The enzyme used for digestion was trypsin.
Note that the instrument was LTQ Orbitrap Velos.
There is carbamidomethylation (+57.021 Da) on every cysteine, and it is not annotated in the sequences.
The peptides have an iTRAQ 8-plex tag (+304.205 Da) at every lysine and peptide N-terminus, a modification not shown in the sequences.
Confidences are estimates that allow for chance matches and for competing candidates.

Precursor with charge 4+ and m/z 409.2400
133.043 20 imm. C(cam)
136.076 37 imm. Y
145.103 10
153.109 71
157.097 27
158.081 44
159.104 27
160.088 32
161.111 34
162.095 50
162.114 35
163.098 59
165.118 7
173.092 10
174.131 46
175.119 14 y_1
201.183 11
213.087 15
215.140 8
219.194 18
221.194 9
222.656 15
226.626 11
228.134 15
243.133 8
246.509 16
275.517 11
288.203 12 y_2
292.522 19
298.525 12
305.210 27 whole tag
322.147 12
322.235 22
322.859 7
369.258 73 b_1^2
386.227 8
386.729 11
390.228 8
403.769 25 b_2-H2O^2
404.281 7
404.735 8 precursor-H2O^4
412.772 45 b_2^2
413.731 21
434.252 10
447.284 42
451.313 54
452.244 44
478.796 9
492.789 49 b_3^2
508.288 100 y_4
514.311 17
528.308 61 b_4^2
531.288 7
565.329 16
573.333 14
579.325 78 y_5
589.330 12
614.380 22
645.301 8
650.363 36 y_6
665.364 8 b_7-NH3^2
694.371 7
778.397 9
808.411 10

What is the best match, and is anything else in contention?
KSCAAGYIR 0.99

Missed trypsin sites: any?
Yes: after K1 (1 in all).

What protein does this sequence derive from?
Multifunctional fusion protein (rbcS, Q9TK51), residues 73 to 81.